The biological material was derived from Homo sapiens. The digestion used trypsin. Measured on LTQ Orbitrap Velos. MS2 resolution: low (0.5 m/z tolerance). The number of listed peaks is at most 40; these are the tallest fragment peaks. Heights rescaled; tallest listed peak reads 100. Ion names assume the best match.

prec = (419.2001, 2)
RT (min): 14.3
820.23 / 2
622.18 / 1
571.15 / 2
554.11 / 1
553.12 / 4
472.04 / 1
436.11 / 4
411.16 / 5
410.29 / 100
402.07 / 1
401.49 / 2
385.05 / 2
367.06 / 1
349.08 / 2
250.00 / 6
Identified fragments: {"410.29": "precursor-H2O++", "250.00": "y2", "436.11": "y4", "571.15": "b5-NH3", "349.08": "y3", "385.05": "b3-NH3", "472.04": "b4-NH3", "402.07": "b3"}
What it could be:
#1 QSWSVCK	almost certain
Modifications: none | Theoretical neutral mass: 836.3851 Da | Error: +0.7 ppm | Share of listed intensity explained: 88% | Cleavages seen: 3 of 6 | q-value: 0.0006 | Observed mass: 836.386 Da | Residues whose order the peaks leave open: Q1-W3, C6-K7